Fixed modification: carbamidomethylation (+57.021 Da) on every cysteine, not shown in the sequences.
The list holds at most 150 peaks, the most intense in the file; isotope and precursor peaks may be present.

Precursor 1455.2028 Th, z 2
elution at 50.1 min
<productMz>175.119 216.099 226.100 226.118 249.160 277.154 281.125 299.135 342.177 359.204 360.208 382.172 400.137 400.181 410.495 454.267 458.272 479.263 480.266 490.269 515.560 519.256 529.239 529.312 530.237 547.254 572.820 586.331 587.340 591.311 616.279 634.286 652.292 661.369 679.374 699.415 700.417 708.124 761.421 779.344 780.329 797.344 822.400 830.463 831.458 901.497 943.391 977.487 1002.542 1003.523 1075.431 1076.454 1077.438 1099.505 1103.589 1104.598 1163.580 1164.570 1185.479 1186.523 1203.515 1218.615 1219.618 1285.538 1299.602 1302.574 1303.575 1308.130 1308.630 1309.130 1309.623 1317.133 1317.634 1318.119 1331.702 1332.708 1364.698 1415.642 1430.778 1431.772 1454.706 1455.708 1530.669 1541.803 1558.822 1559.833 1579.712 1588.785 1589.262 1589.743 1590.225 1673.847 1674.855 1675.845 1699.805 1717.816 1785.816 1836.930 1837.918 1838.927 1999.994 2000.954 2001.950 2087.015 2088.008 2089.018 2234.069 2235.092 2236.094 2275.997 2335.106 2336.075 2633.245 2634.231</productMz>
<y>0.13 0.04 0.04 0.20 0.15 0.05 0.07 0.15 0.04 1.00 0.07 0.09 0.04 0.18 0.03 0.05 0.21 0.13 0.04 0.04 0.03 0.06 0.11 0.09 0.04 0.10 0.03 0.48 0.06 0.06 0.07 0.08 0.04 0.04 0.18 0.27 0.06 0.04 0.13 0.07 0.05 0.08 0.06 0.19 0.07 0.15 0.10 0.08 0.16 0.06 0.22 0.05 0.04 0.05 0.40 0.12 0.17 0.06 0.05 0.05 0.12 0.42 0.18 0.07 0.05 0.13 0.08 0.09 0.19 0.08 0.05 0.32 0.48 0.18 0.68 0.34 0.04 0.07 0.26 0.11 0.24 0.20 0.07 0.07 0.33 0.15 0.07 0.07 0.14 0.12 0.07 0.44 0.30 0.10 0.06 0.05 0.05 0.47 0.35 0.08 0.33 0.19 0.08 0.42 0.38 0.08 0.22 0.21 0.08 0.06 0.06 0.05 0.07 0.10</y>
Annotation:
mz,ion
175.119,y1 +R
359.204,y3 +PS
458.272,y4 +V
529.312,y5 +A
586.331,y6 +G
699.415,y7 +L
830.463,y8 +M
901.497,y9 +A
1002.542,y10 +T
1103.589,y11 +T
1218.615,y12 +D
1331.702,y13 +L
1430.778,y14 +V
1558.822,y15 +Q
1673.847,y16 +D
1836.930,y17 +Y
1999.994,y18 +Y
2087.015,y19 +S
2234.069,y20 +F
2335.106,y21 +T
2633.245,y24 +PSN
1317.133,y24^2+
277.154,b2 +YI
342.177,y3-NH3
1541.803,y15-NH3
1308.130,y24-H2O^2+
1308.630,y24-NH3^2+
249.160,a2
216.099,NT internal
281.125,PSN-H2O internal
299.135,PSN internal
400.181,PSNT internal
547.254,PSNTF internal
634.286,PSNTFS internal
360.208,y3 isotope
587.340,y6 isotope
700.417,y7 isotope
1104.598,y11 isotope
1219.618,y12 isotope
1309.130,y24-NH3^2+ isotope
1309.623,y24-NH3^2+ 2nd isotope
1317.634,y24^2+ isotope
1332.708,y13 isotope
1431.772,y14 isotope
1559.833,y15 isotope
1674.855,y16 isotope
1675.845,y16 2nd isotope
1837.918,y17 isotope
1838.927,y17 2nd isotope
2088.008,y19 isotope
2089.018,y19 2nd isotope
2634.231,y24 isotope
Possible sequences: {"YIPSNTFSYYDQVLDTTAMLGAVPSR": "confident"}
PTMs: none
Theoretical neutral mass: 2908.3953 Da
Cleavages seen: 21 of 25
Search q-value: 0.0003

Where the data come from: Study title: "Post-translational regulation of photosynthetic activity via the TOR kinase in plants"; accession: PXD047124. Origin (species): Nicotiana benthamiana. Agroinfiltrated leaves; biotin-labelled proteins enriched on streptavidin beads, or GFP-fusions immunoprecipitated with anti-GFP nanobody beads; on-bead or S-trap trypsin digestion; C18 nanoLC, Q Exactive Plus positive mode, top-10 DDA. Experimental condition: material: leaf; treatment: biotin labelling; time: 30 min; extract: streptavidin enrichment of biotinylated proteins. The peptides come from proteins digested with trypsin. Fragment ions were generated by HCD.